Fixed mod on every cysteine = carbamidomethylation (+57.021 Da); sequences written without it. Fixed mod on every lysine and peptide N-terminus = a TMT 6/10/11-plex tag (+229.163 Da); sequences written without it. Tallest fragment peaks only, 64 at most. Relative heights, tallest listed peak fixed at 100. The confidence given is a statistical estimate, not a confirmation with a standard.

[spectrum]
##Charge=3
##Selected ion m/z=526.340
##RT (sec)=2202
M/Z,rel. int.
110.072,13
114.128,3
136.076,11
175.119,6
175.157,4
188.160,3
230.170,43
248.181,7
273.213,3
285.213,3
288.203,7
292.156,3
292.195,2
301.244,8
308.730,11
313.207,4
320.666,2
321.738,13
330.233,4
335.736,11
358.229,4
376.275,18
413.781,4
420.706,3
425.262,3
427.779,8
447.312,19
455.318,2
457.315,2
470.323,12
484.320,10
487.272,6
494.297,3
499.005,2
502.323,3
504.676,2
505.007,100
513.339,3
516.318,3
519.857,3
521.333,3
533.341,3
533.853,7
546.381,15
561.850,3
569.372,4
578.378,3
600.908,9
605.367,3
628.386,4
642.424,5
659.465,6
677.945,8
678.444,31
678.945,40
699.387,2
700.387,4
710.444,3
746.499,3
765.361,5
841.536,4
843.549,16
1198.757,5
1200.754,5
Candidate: M(+15.99)KPSIVAK
Estimated probability: 99%
Monoisotopic mass: 1575.9991 Da; Bond coverage: 7 of 7; Observed mass: 1575.998 Da; Order not shown by the fragments: none
What each peak is: intact tag 230.170 | y4 2+ 330.233 | y1 376.275 | y2 447.312 | parent-CH4SO 3+ 505.007 | b5 2+ 516.318 | y3 546.381 | y7 2+ 600.908 | y4 659.465 | y5 746.499 | y6 843.549

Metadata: Proteolytic enzyme: trypsin.